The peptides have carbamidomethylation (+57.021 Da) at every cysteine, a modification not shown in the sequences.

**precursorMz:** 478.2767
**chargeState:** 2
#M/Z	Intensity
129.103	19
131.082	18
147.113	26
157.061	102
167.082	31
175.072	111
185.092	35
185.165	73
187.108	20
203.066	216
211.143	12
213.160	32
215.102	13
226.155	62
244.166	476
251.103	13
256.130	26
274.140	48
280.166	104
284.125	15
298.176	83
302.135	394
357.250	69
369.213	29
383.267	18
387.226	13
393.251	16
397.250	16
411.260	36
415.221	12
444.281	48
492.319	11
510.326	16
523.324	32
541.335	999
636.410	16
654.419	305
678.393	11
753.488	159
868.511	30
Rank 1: SDVIPSLPK
Probability: 50%
Also possible: SDVIPSIPK (confidence 50%)
Leucine and isoleucine cannot be told apart here.
Fragment annotation (top candidate): 541.335 [y5]; 244.166 [y2]; 302.135 [b3]; 654.419 [y6]; 203.066 [b2]; 753.488 [y7]; 175.072 [a2]; 280.166 [int(IPS-H2O)]; 298.176 [int(IPS)]; 185.165 [int(VI-CO)]; 357.250 [y3]; 226.155 [y2-H2O]; 444.281 [y4]; 274.140 [a3]; 411.260 [int(IPSL)]; 185.092 [int(PS)]; 523.324 [y5-H2O]; 213.160 [int(VI)]; 167.082 [int(PS-H2O)]; 868.511 [y8]; 147.113 [y1]; 187.108 [int(DV-CO)]; 129.103 [y1-H2O]; 636.410 [y6-H2O]; 284.125 [b3-H2O]; 215.102 [int(DV)]; 387.226 [a4]; 415.221 [b4]; 211.143 [int(IP)]

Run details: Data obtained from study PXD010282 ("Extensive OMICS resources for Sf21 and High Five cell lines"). Species in the dataset: Spodoptera frugiperda and Trichoplusia ni. Sample details: strain: High Five; material: cells; extract: tryptic peptides, high pH reversed-phase prefractionated; method: MaxQuant Andromeda peak list, HCD FTMS. Digestion: trypsin. Fragments with a clear isotope pattern were recalculated as singly charged ions.